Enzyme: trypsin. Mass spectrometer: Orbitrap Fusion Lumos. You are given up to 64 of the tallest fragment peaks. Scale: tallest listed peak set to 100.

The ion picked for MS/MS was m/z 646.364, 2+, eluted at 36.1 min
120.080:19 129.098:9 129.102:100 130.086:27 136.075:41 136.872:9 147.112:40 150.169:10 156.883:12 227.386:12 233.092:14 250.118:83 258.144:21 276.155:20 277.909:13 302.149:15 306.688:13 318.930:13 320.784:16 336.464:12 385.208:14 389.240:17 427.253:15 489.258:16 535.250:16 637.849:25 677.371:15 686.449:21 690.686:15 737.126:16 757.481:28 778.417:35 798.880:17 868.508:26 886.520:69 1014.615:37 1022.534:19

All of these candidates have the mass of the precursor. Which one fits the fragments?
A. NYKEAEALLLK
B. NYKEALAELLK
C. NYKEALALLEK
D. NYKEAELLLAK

Candidate C. Matches among the b and y ions: 6 for A, 6 for B, 8 for C and 6 for D.

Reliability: 0.99
Ions assigned:
147.112: y1
276.155: y2
389.240: y3
686.449: y6
757.481: y7
886.520: y8
1014.615: y9
535.250: b4
129.102: y1-18
130.086: y1-17
258.144: y2-18
868.508: y8-18
250.118: a2
637.849: p-17(2+)
385.208: int. EALA
427.253: int. ALLE
136.075: immonium Y